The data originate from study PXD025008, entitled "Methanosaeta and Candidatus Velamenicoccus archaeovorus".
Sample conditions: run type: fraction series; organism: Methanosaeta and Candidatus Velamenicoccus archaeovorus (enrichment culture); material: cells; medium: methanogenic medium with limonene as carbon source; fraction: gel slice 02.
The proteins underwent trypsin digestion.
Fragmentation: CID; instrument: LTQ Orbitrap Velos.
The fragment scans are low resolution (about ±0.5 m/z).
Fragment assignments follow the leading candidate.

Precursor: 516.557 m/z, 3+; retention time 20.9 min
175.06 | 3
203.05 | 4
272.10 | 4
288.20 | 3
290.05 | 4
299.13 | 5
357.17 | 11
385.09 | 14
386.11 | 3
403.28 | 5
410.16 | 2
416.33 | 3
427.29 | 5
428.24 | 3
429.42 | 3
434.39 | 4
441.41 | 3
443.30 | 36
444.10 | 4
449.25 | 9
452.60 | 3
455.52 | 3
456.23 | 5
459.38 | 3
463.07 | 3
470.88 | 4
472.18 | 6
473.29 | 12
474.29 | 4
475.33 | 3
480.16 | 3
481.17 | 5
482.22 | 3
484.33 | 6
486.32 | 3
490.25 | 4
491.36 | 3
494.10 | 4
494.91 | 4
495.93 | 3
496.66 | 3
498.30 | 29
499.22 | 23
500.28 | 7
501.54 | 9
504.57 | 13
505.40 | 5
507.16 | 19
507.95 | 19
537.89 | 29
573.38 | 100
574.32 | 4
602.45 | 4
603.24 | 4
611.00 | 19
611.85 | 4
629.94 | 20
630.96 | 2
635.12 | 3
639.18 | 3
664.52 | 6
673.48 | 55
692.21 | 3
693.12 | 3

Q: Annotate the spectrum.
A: 473.29 (y8^2) | 537.89 (y9^2 +E) | 573.38 (y10^2 +A) | 629.94 (y11^2 +L) | 673.48 (y12^2 +S) | 449.25 (y12^3) | 203.05 (b2 +SD) | 290.05 (b3 +S) | 385.09 (b4-18) | 386.11 (b4-18 isotope)

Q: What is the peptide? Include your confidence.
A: SDSLAESNPM[Oxidation]MGHR (90%); alternatively SDSLAESNPMM[Oxidation]GHR (5%)
Same sequence; the site is what is uncertain.

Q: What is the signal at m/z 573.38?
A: m/z 573.38 is labelled y10^2, which refers to the last 10 residues (AESNPMMGHR), charge 2+.

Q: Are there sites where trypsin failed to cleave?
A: None.

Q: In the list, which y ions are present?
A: y8, y9, y10, y11 and y12.